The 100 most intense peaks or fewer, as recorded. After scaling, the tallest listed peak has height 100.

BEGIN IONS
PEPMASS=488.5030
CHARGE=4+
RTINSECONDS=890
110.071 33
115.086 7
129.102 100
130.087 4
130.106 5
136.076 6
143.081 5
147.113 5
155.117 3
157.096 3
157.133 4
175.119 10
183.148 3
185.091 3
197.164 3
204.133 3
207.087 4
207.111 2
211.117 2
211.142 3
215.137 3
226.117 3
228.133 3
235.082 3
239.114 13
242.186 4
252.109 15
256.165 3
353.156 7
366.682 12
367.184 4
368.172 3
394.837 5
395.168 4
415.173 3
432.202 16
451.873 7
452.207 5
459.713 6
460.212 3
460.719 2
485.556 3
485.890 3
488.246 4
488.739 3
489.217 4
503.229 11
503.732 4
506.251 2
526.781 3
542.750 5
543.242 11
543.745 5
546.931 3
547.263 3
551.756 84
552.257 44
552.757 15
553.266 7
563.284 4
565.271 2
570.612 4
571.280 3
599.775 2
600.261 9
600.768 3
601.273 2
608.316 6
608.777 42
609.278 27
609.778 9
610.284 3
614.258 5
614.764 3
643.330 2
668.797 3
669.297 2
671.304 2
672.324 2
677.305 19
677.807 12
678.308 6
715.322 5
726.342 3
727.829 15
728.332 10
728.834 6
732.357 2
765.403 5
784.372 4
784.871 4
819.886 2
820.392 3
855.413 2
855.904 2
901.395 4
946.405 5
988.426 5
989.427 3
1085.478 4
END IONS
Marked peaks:
m/z 110.071: immonium H
m/z 115.086: int. AA-CO
m/z 143.081: int. AA
m/z 157.096: int. PS-CO
m/z 175.119: y1
m/z 185.091: int. PS
m/z 211.117: int. TH-CO
m/z 215.137: int. LT
m/z 239.114: int. TH
m/z 242.186: b2
m/z 252.109: int. HN
m/z 256.165: int. AAL
m/z 353.156: int. THN
m/z 366.682: y6^2
m/z 367.184: y6^2 13C
m/z 368.172: y10^3
m/z 415.173: y3-NH3
m/z 432.202: y3
m/z 451.873: y12^3
m/z 452.207: y12^3 13C
m/z 459.713: y8^2
m/z 460.212: y8^2 13C
m/z 485.556: y13^3
m/z 485.890: y13^3 13C
m/z 503.229: y9^2
m/z 503.732: y9^2 13C
m/z 542.750: y10-H2O^2
m/z 543.242: y10-NH3^2
m/z 543.745: y10-NH3^2 13C
m/z 546.931: y15^3
m/z 547.263: y15^3 13C
m/z 551.756: y10^2
m/z 552.257: y10^2 13C
m/z 552.757: y10^2 13C2
m/z 570.612: y16^3
m/z 571.280: y4-NH3
m/z 599.775: y11-H2O^2
m/z 600.261: y11-NH3^2
m/z 600.768: y11-NH3^2 13C
m/z 601.273: y11-NH3^2 13C2
m/z 608.777: y11^2
m/z 609.278: y11^2 13C
m/z 609.778: y11^2 13C2
m/z 610.284: y11^2 13C3
m/z 668.797: y12-NH3^2
m/z 669.297: y12-NH3^2 13C
m/z 677.305: y12^2
m/z 677.807: y12^2 13C
m/z 678.308: y12^2 13C2
m/z 727.829: y13^2
m/z 728.332: y13^2 13C
m/z 728.834: y13^2 13C2
m/z 732.357: y6
m/z 784.372: y14^2
m/z 784.871: y14^2 13C
m/z 819.886: y15^2
m/z 820.392: y15^2 13C
m/z 855.413: y16^2
m/z 901.395: y8-NH3
m/z 988.426: y9-NH3
m/z 989.427: y9-NH3 13C
m/z 1085.478: y10-NH3
Likeliest peptide: LKAALTHNPSGEGSRPC(+57.02)R
Confidence in the match: 98%
Other contenders: n/a
Modifications: carbamidomethylation on C17 | Monoisotopic mass: 1949.9854 Da | Precursor error: -1.3 ppm | Observed mass: 1949.983 Da | Residues the ladder does not order: L1-K2, G11-E12, G13-R15, P16-C17

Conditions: Experimental condition: run type: standard. The fragments were produced by HCD. The peptides are synthetic standards.